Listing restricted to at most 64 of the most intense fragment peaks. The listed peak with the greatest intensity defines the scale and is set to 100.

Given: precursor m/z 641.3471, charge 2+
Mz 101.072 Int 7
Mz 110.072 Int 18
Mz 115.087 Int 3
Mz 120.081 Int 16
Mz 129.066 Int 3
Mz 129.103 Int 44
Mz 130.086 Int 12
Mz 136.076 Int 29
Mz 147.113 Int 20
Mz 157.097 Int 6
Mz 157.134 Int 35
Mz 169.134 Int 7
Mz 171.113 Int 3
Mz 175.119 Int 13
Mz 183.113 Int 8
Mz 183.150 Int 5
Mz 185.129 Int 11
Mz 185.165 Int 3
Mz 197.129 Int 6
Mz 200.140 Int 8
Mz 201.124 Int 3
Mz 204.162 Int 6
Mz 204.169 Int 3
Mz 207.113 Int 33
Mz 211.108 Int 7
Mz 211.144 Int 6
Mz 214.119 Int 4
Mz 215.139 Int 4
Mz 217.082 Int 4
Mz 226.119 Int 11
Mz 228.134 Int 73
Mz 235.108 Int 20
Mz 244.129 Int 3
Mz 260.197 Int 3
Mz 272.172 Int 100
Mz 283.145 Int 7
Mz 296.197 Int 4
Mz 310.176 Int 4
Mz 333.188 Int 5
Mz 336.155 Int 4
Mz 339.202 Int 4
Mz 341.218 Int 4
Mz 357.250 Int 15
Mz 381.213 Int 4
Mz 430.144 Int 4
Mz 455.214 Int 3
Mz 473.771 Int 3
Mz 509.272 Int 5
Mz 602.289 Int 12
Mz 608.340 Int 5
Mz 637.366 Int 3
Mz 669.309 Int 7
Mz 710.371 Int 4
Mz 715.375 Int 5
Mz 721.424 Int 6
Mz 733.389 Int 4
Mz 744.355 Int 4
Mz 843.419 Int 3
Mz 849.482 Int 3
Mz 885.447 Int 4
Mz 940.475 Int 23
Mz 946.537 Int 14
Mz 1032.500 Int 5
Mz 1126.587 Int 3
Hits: {"SFTPQLVQAYK": "firm, 99%"}
PTMs: none; Molecular formula: C60H92N14O17; Calculated monoisotopic mass: 1280.6765 Da; Mass error: +2.5 ppm; Residues the ladder does not order: S1-F2
Matched peaks:
101.072,Q immonium
120.081,F immonium
129.103,y1-H2O
130.086,y1-NH3
136.076,Y immonium
147.113,y1
207.113,a2
235.108,b2
310.176,y2
336.155,b3
339.202,int. PQL
381.213,y3
473.771,y8++
509.272,y4
608.340,y5
637.366,int. PQLVQA
721.424,y6
849.482,y7
946.537,y8
Probable co-eluting peptide: LNIPVEEVDPR/2 at m/z 640.85, with y1 175.119, b2 228.134, y2 272.172, b3 341.218, y6 744.355, y7 843.419, y8 940.475

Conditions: Protease: trypsin. What were the spectra measured on? Q Exactive.